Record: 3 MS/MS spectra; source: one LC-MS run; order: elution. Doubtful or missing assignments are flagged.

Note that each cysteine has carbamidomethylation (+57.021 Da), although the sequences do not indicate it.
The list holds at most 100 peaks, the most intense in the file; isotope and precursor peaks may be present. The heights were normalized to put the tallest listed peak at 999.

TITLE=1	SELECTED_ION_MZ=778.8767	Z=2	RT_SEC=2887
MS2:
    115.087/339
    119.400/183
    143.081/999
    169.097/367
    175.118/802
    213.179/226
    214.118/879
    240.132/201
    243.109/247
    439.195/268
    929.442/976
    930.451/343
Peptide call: AAAANGATPQEWVDR - fairly confident, 90%
Calculated mass: 1555.7379 Da
Precursor mass error: +0.6 ppm
Intensity explained: 83%
What each peak is: y1 (175.118) | y7 (929.442) | b2 (143.081) | b3 (214.118) | b6-NH3 (439.195) | a2 (115.087) | internal-ANG (243.109) | y7+i (930.451)

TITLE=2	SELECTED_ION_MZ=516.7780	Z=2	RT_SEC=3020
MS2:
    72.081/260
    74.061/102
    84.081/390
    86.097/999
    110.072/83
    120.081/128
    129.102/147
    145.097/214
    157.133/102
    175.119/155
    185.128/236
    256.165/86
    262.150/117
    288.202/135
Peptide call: IAAMLGVDSR - fairly confident, 90%
Calculated mass: 1031.5434 Da
Precursor mass error: -1.9 ppm
Intensity explained: 62%
What each peak is: y1 (175.119) | y2 (262.150) | b2 (185.128) | b3 (256.165) | a2 (157.133) | imm V (72.081) | imm L/I (86.097)

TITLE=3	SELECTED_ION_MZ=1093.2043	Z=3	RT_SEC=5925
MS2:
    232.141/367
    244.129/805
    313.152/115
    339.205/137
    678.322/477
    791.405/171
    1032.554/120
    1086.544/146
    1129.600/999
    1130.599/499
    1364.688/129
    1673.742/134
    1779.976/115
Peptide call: SGVIDAESGESVGRVDDLQSFPLQLGPYEGR - tentative, 60%
What each peak is: y2 (232.141) | y6 (678.322) | y7 (791.405) | y9 (1032.554) | y10 (1129.600) | b3 (244.129) | b4-H2O (339.205) | y10+i (1130.599)

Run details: Sample species: Microbacterium sp. LEw-1055. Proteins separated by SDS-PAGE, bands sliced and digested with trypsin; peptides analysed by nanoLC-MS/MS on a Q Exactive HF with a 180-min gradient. Experimental condition: strain: Viu22. Enzyme: trypsin. These spectra were measured on Q Exactive HF.